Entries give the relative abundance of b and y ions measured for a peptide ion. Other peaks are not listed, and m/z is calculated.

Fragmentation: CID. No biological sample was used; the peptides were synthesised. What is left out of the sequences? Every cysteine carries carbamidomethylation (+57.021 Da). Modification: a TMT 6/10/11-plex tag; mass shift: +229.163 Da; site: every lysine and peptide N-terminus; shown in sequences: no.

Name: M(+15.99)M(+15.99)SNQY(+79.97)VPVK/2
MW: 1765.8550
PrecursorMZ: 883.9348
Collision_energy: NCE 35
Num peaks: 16
376.276 51 y1
377.206 12 b1
475.344 2 y2
524.241 4 b2
572.397 100 y3
611.273 3 b3
671.465 12 y4
725.316 8 b4
914.495 5 y5
1042.554 2 y6
1096.404 9 b6
1156.596 5 y7
1195.473 48 b7
1243.629 10 y8
1390.664 6 y9
1391.594 31 b9

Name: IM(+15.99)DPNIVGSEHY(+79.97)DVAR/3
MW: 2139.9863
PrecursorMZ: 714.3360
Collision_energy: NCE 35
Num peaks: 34
230.629 3 y4++
246.156 3 y2
343.254 3 b1
345.224 16 y3
420.674 15 y6++
460.251 5 y4
485.195 2 y7++
490.290 4 b2
528.711 12 y8++
557.222 46 y9++
605.317 60 b3
606.756 39 y10++
663.298 9 y11++
702.369 18 b4
703.281 26 y5
720.319 8 y12++
768.846 100 y13++
816.412 35 b5
826.359 2 y14++
840.340 22 y6
841.378 10 b12++
898.892 32 b13++
899.877 11 y15++
929.496 25 b6
948.426 8 b14++
969.383 2 y7
983.945 9 b15++
1028.565 15 b7
1056.415 7 y8
1085.586 6 b8
1113.436 37 y9
1172.618 2 b9
1212.505 11 y10
1301.661 5 b10

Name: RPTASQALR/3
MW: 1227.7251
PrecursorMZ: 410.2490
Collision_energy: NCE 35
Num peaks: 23
175.119 32 y1
193.639 4 b1++
242.166 1 b2++
244.153 2 y4++
288.203 8 y2
292.690 3 b3++
323.188 10 y6++
328.208 3 b4++
359.240 19 y3
371.724 5 b5++
386.271 7 b1
422.238 5 y8++
435.753 32 b6++
471.272 100 b7++
483.324 1 b2
487.299 13 y4
527.814 69 b8++
574.331 22 y5
584.372 1 b3
645.368 9 y6
746.416 2 y7
843.468 5 y8
941.537 3 b7

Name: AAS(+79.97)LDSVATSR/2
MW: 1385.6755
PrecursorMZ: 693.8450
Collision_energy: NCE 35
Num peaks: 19
262.151 3 y2
301.207 13 b1
363.199 5 y3
372.244 13 b2
434.236 14 y4
533.304 8 y5
539.243 2 b3
543.745 1 y10++
620.336 100 y6
652.327 1 b4
735.363 14 y7
767.354 42 b5
848.447 47 y8
854.386 3 b6
953.454 1 b7
1015.446 6 y9
1024.491 6 b8
1086.483 3 y10
1212.571 2 b10

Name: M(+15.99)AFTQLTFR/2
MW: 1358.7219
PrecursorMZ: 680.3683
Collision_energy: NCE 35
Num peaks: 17
322.187 12 y2
377.206 34 b1
423.235 13 y3
448.243 17 b2
456.751 15 y7++
492.269 2 y8++
536.319 12 y4
595.311 23 b3
664.378 26 y5
696.359 13 b4
765.425 27 y6
824.417 30 b5
912.494 54 y7
937.501 36 b6
983.531 100 y8
1038.549 31 b7
1185.618 11 b8

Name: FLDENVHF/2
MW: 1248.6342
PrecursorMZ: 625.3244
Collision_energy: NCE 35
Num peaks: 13
303.145 31 y2
377.239 2 b1
402.214 3 y3
437.209 2 y7++
490.323 2 b2
516.257 4 y4
542.785 68 b7++
605.350 25 b3
645.299 11 y5
734.392 6 b4
848.435 24 b5
873.410 1 y7
947.504 100 b6

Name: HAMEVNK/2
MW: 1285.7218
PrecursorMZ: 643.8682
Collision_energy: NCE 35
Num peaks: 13
367.229 47 b1
376.276 26 y1
438.266 40 b2
456.234 1 b6++
490.319 36 y2
569.307 25 b3
589.387 48 y3
698.349 48 b4
718.430 38 y4
797.418 25 b5
849.470 73 y5
911.461 15 b6
920.507 100 y6